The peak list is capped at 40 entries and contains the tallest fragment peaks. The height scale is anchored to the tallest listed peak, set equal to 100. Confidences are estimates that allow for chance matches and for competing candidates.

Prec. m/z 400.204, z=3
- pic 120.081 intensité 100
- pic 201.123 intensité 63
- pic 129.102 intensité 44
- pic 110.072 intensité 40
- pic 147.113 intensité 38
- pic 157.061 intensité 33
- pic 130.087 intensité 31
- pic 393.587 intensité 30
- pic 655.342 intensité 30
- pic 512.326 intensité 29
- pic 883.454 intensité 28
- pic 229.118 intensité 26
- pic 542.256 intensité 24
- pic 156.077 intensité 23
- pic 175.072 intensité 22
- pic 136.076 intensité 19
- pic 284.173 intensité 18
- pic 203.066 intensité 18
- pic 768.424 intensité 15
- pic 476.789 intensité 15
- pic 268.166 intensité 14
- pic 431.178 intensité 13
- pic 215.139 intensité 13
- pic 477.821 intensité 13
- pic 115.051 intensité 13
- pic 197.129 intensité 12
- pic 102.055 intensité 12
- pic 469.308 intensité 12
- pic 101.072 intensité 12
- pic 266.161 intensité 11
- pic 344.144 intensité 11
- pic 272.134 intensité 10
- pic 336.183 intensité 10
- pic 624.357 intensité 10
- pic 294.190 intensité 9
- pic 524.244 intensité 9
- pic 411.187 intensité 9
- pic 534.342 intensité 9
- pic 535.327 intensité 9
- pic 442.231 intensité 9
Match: SDIDLLEEHK (99%)
PTMs: none
Elemental formula: C51H83N13O20
Monoisotopic mass: 1197.5877 Da
Cleavages seen: 7 of 9
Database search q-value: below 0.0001
Observed mass: 1197.590 Da
Marked peaks:
- 129.102: y1-H2O
- 110.072: immonium H
- 147.113: y1
- 130.087: y1-NH3
- 655.342: y5
- 883.454: y7
- 542.256: y4
- 175.072: a2
- 284.173: y2
- 203.066: b2
- 768.424: y6
- 431.178: b4
- 102.055: immonium E
- 266.161: y2-H2O
- 344.144: DID internal
- 524.244: y4-H2O
- 442.231: y7++

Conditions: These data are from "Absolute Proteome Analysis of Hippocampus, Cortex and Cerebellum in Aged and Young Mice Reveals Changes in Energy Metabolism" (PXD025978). Species: Mus musculus. Sample details: strain: C57BL/10J; extract: SDS lysate, MED FASP LysC and trypsin digest. Protein digestion was performed with trypsin. Instrument: Q Exactive HF (fragmentation by HCD).